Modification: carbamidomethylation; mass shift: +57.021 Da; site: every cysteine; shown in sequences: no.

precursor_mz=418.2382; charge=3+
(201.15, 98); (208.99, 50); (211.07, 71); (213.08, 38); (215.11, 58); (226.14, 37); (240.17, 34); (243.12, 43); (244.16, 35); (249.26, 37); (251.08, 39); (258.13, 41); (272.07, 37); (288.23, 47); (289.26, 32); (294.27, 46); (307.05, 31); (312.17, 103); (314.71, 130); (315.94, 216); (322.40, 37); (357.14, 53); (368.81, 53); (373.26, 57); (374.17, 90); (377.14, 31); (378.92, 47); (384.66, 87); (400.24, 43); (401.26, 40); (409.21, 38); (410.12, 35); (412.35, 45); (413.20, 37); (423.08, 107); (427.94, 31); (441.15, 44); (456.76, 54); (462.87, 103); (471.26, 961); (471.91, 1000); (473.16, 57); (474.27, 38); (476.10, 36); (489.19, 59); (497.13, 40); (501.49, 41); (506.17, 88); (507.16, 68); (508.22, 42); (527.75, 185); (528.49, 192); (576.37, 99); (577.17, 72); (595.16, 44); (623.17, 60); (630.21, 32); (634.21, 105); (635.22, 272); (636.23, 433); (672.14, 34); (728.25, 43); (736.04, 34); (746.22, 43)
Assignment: TPIPVDEAVRR [very high]
Mass error: -0.6 ppm | Intensity explained: 30% | Cleavages seen: 5 of 10 | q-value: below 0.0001 | From protein: Molybdopterin molybdenumtransferase (moeA, O31703) | Protein's organism: Bacillus subtilis | Observed mass: 1251.693 Da | Order not fixed by the main ion series: V5-D6, E7-R11
Ion assignments:
ion	m/z
y8^2	471.26
y5^2	315.94
y9^2	527.75
y8^3	314.71
y7^2	423.08
b3 or b6^2	312.17
y10^2	576.37
y10^3	384.66
b4	409.21

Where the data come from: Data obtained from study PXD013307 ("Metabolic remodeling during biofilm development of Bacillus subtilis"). Derived from Bacillus subtilis subsp. subtilis NCIB 3610 = ATCC 6051 = DSM 10. Digestion was done with trypsin. Fragmentation technique: HCD. Fragment m/z values are accurate only to about 0.5.